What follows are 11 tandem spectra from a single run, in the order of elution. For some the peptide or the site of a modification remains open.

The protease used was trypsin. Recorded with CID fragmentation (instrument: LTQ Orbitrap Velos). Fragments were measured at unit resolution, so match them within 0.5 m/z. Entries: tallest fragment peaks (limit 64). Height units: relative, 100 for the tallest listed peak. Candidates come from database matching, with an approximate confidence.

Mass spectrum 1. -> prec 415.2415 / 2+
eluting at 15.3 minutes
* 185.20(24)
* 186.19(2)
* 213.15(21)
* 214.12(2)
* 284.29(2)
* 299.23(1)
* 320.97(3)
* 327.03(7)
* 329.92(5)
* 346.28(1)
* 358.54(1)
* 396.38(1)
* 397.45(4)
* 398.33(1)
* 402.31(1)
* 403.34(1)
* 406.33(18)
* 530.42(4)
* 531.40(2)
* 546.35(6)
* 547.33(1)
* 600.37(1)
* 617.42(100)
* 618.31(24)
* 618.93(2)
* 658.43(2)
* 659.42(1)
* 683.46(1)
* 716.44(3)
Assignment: LVAEAAQK
P(correct): 0.80
Other candidates: anything else (confidence 0.20)
Neutral mass: 828.468 Da
Fragment matches:
- 185.20: a2
- 213.15: b2
- 346.28: y3
- 406.33: precursor-18^2+
- 546.35: y5
- 547.33: y5 isotope
- 617.42: y6
- 618.31: y6 isotope
- 683.46: b7
- 716.44: y7

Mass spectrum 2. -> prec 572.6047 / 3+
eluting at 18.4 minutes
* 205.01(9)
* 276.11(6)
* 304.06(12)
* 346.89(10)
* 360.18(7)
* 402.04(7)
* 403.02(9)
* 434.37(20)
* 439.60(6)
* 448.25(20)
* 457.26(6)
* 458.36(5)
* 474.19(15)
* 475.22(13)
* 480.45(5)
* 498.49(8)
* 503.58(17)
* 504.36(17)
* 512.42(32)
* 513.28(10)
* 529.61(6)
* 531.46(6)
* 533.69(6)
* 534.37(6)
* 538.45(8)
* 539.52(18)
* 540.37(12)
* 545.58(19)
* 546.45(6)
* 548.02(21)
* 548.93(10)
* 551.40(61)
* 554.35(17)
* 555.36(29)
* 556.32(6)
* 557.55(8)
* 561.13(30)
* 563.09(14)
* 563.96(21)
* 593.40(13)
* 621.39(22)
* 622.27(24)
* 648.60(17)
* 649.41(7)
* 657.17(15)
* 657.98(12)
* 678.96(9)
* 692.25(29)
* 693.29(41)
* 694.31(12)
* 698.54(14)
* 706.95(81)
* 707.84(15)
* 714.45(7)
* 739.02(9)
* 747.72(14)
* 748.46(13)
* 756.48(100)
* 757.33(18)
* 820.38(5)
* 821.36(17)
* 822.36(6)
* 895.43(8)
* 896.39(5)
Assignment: unknown
Neutral mass: 1714.792 Da

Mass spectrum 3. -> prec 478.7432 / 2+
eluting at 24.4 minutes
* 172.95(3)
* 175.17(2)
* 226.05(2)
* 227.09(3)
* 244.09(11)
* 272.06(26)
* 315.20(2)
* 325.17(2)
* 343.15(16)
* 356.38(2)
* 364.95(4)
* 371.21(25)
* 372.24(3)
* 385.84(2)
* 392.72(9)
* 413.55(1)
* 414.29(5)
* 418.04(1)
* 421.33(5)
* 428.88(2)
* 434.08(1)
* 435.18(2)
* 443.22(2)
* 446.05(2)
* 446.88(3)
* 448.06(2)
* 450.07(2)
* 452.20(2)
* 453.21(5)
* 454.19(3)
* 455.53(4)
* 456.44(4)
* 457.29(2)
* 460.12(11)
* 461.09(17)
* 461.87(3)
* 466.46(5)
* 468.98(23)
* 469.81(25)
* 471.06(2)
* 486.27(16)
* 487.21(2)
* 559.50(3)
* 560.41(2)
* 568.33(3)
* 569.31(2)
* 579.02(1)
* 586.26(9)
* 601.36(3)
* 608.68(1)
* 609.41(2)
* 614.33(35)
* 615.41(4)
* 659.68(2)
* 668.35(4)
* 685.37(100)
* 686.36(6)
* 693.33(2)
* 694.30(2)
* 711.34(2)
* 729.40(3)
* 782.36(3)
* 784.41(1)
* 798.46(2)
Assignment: unassigned
Neutral mass: 955.472 Da

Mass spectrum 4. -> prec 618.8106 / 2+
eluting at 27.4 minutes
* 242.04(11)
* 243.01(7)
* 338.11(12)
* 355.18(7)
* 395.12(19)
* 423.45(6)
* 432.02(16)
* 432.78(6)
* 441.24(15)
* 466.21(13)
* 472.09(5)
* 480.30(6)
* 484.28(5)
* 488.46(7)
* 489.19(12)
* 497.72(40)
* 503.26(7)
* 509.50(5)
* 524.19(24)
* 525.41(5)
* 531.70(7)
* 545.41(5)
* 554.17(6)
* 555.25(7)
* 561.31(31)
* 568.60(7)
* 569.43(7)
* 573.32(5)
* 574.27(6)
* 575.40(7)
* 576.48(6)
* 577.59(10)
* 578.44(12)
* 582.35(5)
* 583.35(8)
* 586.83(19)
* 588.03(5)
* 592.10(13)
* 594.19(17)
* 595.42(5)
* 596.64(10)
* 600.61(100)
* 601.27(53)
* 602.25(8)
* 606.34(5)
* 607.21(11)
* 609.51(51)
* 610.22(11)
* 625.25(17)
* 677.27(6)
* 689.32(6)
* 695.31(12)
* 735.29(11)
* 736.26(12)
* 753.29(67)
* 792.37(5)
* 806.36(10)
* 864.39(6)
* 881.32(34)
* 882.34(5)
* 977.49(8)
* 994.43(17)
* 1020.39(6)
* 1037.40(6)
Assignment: ELLQQTETM(+15.99)K
P(correct): 0.99
Other candidates: none
Monoisotopic mass: 1235.6068 Da
Matched intensity: 44%
Cleavages seen: 6 of 9
Neutral mass: 1235.607 Da
Fragment matches:
- 338.11: b3-18
- 395.12: y3
- 441.24: y7^2+
- 466.21: b4-18
- 484.28: b4
- 497.72: y8^2+
- 524.19: y4
- 594.19: b5-18
- 607.21: y5-18
- 609.51: precursor-18^2+
- 625.25: y5
- 695.31: b6-18
- 735.29: y6-18
- 736.26: y6-17
- 753.29: y6
- 864.39: y7-17
- 881.32: y7
- 882.34: y7 isotope
- 977.49: y8-17
- 994.43: y8

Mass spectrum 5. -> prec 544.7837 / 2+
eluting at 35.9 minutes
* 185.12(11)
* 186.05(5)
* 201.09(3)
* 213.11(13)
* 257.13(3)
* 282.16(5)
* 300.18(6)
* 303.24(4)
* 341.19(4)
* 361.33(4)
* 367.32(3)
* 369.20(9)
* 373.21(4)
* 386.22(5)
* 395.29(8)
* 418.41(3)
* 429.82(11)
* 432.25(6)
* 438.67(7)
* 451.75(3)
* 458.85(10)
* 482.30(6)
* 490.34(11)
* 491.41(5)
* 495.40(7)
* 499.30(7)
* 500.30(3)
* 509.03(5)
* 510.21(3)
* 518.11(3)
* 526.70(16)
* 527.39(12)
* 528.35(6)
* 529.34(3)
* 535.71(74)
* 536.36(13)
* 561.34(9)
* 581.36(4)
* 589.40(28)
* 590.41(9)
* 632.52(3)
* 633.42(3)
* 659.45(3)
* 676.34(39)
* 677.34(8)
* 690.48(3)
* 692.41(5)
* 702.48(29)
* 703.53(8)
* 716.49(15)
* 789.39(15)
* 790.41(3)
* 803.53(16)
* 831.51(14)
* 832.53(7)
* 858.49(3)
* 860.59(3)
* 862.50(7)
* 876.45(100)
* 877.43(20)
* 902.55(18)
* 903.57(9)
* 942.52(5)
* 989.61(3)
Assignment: VLSIDEEAGR
P(correct): 0.95
Other candidates: none
Monoisotopic mass: 1087.5510 Da
Matched intensity: 51%
Cleavages seen: 7 of 9
Neutral mass: 1087.553 Da
Fragment matches:
- 185.12: a2
- 213.11: b2
- 282.16: b3-18
- 300.18: b3
- 303.24: y3
- 395.29: b4-18
- 429.82: y8-18^2+
- 432.25: y4
- 495.40: y9^2+
- 528.35: b5
- 529.34: b5 isotope
- 535.71: precursor-18^2+
- 561.34: y5
- 676.34: y6
- 677.34: y6 isotope
- 789.39: y7
- 790.41: y7 isotope
- 858.49: y8-18
- 876.45: y8
- 877.43: y8 isotope
- 989.61: y9

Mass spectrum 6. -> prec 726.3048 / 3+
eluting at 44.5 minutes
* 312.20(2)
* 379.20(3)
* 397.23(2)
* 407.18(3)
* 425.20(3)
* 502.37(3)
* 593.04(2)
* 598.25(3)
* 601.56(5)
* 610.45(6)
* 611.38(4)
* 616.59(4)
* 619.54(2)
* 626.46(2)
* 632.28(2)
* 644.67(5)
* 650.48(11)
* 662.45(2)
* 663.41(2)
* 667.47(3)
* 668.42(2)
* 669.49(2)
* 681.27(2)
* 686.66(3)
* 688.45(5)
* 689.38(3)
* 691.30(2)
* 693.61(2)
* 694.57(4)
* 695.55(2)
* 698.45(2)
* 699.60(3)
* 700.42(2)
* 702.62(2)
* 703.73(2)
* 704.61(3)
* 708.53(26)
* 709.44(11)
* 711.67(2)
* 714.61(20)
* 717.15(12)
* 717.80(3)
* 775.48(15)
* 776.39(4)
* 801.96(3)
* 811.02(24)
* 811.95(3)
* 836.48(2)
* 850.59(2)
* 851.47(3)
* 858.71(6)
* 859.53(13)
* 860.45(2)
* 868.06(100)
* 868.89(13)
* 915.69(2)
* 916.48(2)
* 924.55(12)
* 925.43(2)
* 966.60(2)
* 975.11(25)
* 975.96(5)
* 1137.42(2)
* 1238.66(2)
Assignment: unidentified
Neutral mass: 2175.893 Da

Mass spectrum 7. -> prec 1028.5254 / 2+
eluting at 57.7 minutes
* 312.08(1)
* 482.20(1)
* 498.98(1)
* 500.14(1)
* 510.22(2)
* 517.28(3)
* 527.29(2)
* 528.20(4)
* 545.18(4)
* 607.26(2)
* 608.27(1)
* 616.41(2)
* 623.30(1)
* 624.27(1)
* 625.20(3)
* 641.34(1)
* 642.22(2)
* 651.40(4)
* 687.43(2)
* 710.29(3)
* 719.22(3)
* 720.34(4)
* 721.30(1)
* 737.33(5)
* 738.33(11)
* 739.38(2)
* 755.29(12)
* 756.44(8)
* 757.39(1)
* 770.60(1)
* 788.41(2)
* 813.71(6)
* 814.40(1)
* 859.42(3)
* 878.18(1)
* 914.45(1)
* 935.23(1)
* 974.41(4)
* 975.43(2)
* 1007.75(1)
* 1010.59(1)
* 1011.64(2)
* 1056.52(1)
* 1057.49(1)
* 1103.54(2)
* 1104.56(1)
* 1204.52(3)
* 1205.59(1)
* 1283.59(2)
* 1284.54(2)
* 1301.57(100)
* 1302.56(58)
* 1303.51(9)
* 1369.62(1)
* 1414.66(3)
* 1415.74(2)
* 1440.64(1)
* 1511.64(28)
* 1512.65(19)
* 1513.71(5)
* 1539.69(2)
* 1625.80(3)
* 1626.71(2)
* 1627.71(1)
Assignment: TSIENPIPTEDATAVEAAVK
P(correct): 0.99
Other candidates: none
Monoisotopic mass: 2055.0372 Da
Matched intensity: 79%
Cleavages seen: 11 of 19
Neutral mass: 2055.036 Da
Fragment matches:
- 527.29: b5-18
- 528.20: b5-17
- 545.18: b5
- 616.41: y6
- 625.20: b6-17
- 642.22: b6
- 651.40: y13^2+
- 737.33: b7-18
- 738.33: b7-17
- 739.38: b7-17 isotope
- 755.29: b7
- 788.41: y8
- 859.42: y9
- 974.41: y10
- 975.43: y10 isotope
- 1103.54: y11
- 1104.56: y11 isotope
- 1204.52: y12
- 1205.59: y12 isotope
- 1283.59: y13-18
- 1301.57: y13
- 1302.56: y13 isotope
- 1414.66: y14
- 1415.74: y14 isotope
- 1440.64: b14
- 1511.64: y15
- 1512.65: y15 isotope
- 1539.69: b15
- 1625.80: y16
- 1626.71: y16 isotope

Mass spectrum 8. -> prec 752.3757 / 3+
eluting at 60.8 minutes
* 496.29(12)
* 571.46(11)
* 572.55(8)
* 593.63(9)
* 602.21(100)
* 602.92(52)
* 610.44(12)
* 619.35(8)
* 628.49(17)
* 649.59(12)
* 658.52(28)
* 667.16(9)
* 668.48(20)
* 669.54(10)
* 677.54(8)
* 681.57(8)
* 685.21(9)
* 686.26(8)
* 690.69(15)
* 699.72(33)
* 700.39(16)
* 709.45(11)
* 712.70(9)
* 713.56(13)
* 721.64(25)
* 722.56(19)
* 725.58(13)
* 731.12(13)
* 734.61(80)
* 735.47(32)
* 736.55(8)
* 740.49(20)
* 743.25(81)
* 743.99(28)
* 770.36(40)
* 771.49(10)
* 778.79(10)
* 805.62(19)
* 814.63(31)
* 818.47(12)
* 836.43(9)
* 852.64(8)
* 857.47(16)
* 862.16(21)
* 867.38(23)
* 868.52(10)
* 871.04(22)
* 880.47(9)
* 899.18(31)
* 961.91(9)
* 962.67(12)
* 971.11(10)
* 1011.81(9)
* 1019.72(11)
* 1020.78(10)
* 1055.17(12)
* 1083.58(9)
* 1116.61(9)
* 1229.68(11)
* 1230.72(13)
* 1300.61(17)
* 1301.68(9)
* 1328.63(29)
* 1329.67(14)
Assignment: SQVSLLAASPAFSEGTNVDYAK
P(correct): 0.99
Other candidates: none
Monoisotopic mass: 2254.1117 Da
Matched intensity: 32%
Cleavages seen: 13 of 21
Neutral mass: 2254.105 Da
Fragment matches:
- 496.29: y4
- 610.44: b6-18
- 628.49: b6
- 699.72: y13^2+
- 709.45: y6
- 743.25: y14^2+
- 770.36: b8
- 771.49: b8 isotope
- 778.79: y15^2+
- 814.63: y16^2+
- 857.47: b9
- 867.38: y8
- 868.52: y8 isotope
- 871.04: y17^2+
- 880.47: b18^2+
- 971.11: y19^2+
- 1019.72: b20^2+
- 1055.17: b21^2+
- 1083.58: y10
- 1230.72: y11

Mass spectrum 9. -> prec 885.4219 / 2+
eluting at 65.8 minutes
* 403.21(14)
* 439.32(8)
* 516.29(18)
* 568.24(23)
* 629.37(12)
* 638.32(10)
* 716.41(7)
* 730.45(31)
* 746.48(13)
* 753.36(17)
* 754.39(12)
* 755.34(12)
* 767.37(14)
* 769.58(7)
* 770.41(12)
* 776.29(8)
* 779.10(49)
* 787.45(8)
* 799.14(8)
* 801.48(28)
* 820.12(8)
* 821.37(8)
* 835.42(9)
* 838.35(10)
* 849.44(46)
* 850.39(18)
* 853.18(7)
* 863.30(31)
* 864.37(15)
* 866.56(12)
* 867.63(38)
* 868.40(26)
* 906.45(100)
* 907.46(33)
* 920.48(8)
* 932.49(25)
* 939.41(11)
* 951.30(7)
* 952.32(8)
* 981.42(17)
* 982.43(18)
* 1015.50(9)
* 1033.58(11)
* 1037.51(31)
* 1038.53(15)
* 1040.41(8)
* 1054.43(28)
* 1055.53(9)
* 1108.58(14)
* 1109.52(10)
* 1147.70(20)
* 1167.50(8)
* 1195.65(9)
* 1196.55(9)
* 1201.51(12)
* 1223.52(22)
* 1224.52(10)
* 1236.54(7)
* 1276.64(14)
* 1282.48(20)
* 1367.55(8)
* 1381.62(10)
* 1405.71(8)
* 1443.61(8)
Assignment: FIQVDIDATEFDSNR
P(correct): 0.90
Other candidates: none
Monoisotopic mass: 1768.8268 Da
Matched intensity: 12%
Cleavages seen: 8 of 14
Neutral mass: 1768.829 Da
Fragment matches:
- 638.32: y5
- 716.41: b6
- 755.34: y13^2+
- 767.37: y6
- 939.41: y8
- 1054.43: y9
- 1055.53: y9 isotope
- 1167.50: y10
- 1282.48: y11
- 1381.62: y12

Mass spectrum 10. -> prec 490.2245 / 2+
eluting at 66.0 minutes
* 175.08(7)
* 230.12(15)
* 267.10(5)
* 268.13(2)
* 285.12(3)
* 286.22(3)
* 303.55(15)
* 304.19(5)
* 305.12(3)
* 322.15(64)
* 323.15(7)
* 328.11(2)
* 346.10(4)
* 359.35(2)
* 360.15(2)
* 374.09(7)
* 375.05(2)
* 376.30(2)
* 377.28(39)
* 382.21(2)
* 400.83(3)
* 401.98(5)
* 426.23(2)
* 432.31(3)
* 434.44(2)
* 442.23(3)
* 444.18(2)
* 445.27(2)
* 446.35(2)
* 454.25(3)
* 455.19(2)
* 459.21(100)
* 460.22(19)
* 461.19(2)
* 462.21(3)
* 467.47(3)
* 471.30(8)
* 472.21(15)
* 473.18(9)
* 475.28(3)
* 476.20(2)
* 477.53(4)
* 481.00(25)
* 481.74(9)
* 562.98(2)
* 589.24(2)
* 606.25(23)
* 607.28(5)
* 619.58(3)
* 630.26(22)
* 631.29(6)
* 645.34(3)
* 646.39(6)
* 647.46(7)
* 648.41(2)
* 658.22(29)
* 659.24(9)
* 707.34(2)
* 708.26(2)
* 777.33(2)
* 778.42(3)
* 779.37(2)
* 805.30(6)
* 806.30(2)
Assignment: none found
Neutral mass: 978.434 Da

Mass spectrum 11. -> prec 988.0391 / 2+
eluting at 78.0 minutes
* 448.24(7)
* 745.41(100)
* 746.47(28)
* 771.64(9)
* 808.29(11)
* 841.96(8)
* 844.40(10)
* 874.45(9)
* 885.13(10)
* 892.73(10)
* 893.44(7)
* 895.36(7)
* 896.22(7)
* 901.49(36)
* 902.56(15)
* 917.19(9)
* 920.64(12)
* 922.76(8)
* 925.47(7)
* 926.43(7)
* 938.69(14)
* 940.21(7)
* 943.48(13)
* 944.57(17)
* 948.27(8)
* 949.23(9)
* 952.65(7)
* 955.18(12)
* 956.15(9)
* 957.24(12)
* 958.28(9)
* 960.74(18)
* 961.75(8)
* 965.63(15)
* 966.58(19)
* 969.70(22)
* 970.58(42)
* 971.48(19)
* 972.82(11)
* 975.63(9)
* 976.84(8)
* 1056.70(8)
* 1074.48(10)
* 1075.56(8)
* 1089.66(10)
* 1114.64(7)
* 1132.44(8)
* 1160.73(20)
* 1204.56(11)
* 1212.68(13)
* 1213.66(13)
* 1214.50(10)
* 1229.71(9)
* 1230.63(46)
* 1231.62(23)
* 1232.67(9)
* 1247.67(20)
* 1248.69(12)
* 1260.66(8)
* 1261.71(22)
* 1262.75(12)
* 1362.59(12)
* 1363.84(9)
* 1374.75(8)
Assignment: NLILFLGDGMGVPTVTATR
P(correct): 0.99
Other candidates: none
Monoisotopic mass: 1974.0608 Da
Matched intensity: 47%
Cleavages seen: 10 of 18
Neutral mass: 1974.064 Da
Fragment matches:
- 448.24: y4
- 745.41: y7
- 746.47: y7 isotope
- 844.40: y8
- 874.45: y17^2+
- 901.49: y9
- 902.56: y9 isotope
- 925.47: b9-18
- 926.43: b9-17
- 943.48: b9
- 1074.48: b10
- 1075.56: b10 isotope
- 1089.66: y11
- 1114.64: b11-17
- 1204.56: y12
- 1212.68: b12-18
- 1213.66: b12-17
- 1214.50: b12-17 isotope
- 1230.63: b12
- 1231.62: b12 isotope
- 1261.71: y13
- 1262.75: y13 isotope
- 1374.75: y14